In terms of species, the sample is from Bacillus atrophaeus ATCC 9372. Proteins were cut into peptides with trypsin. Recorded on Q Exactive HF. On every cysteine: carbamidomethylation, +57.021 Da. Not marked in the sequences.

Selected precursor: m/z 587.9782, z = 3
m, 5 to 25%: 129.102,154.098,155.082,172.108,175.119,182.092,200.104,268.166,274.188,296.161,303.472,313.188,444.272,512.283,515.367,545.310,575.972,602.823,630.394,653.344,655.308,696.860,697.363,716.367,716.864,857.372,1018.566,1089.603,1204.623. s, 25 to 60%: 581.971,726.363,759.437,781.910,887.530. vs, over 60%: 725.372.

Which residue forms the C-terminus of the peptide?
Arginine [R].

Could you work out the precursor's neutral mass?
The value is 1760.913 Da, the product of (m/z − 1.00728) and 3.

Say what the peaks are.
{"y1 +R": 175.119, "y2 +V": 274.188, "y4 +LK": 515.367, "y5 +D": 630.394, "y6 +E": 759.437, "y7 +K": 887.530, "y7^2": 444.272, "y8 +M": 1018.566, "y9 +A": 1089.603, "y9^2": 545.310, "y10 +D": 1204.623, "y10^2": 602.823, "y11^2 +T": 653.344, "y12^2 +S": 696.860, "y13^2 +G": 725.372, "y14^2 +I": 781.910, "b2 +QA": 200.104, "b3 +I": 313.188, "y13-18^2": 716.367, "y13-17^2": 716.864, "b2-18": 182.092, "b3-17": 296.161, "b7-18": 655.308, "b9-18": 857.372, "a2": 172.108, "precursor-18^3": 581.971, "y12^2 iso1": 697.363}

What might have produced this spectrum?
QAIGSTDAMKEDLKVR (prob. 99%)

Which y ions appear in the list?
y1, y2, y4, y5, y6, y7, y8, y9, y10, y11, y12, y13 and y14.

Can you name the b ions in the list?
b2 and b3.